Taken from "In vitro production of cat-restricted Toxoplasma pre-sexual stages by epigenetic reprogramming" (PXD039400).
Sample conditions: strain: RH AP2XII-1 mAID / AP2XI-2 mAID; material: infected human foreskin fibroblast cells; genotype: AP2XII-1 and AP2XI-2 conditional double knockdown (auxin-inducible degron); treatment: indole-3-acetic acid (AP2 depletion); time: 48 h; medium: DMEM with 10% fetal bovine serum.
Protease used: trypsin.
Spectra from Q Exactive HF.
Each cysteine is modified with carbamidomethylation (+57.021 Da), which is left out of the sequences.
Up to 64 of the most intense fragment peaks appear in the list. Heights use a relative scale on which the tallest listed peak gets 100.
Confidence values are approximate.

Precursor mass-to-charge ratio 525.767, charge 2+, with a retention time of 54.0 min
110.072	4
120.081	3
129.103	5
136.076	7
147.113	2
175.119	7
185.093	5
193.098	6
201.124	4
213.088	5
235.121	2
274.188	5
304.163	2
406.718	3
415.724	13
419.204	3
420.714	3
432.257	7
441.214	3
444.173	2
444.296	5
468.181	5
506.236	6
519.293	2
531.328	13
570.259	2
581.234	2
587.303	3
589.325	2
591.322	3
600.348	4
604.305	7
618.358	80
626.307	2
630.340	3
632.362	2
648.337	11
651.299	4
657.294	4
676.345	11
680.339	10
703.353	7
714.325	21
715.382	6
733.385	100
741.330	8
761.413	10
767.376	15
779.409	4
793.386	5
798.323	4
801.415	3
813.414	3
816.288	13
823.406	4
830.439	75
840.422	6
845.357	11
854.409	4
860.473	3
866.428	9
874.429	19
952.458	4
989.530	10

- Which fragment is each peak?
  175.119 y1, 444.296 y4, 531.328 y5, 618.358 y6, 733.385 y7, 830.439 y8, 415.724 y8^2, 600.348 y6-18, 715.382 y7-18, 813.414 y8-17, 406.718 y8-18^2, 193.098 a2, 185.093 internal PD-28, 213.088 internal PD, 444.173 internal PDSSG, 136.076 immonium Y

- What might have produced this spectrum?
  1. GYPDSSGVLR	very strong, 99%

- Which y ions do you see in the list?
  y1, y4, y5, y6, y7 and y8.

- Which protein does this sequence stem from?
  Apical cap protein 1 (BN1205_095600, B9PK14, Toxoplasma gondii), residues 98 to 107.

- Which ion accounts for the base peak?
  m/z 733.385 corresponds to y7, i.e. the last 7 residues (DSSGVLR), charge 1+.